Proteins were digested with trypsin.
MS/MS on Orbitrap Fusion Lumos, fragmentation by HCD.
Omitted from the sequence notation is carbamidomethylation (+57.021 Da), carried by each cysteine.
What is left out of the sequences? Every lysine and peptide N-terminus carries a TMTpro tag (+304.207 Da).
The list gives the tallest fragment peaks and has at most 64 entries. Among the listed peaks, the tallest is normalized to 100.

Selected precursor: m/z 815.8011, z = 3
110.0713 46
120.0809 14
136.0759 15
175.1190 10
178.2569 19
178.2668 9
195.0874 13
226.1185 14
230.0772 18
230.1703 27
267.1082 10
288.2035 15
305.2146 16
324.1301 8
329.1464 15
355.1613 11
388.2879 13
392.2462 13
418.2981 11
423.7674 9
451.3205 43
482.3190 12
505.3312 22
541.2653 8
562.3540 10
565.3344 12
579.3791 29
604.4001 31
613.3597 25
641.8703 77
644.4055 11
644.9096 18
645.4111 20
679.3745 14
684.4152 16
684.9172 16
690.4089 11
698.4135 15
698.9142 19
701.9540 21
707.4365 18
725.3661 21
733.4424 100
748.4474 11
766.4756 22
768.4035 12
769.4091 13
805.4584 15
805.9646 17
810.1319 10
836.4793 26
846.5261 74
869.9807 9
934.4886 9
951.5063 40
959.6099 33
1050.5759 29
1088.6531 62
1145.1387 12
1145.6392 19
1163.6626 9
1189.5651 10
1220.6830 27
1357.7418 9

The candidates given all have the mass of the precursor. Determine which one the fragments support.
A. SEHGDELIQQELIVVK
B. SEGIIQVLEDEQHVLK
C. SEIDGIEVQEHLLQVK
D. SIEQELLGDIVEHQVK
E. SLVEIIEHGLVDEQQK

Best fit: E

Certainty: confident
Interpreted peaks: 733.4424 -> b4, 641.8703 -> b9++, 846.5261 -> b5, 1088.6531 -> b7, 110.0713 -> imm H, 451.3205 -> y1, 951.5063 -> y5, 959.6099 -> b6, 604.4001 -> b3, 1050.5759 -> y6, 579.3791 -> y2, 1220.6830 -> y8, 836.4793 -> y4, 613.3597 -> b8++, 505.3312 -> b2, 698.9142 -> b10++ isotope, 1145.6392 -> y7-H2O, 707.4365 -> y3, 805.9646 -> b12++ isotope, 305.2146 -> cleaved tag, 698.4135 -> b10++, 805.4584 -> b12++, 679.3745 -> y9++, 195.0874 -> internal HG, 392.2462 -> b1, 690.4089 -> y3-NH3, 562.3540 -> y2-NH3, 267.1082 -> internal EH, 810.1319 -> parent-NH3+++, 1163.6626 -> y7, 934.4886 -> y5-NH3, 869.9807 -> b13++, 1357.7418 -> y9, 324.1301 -> internal EHG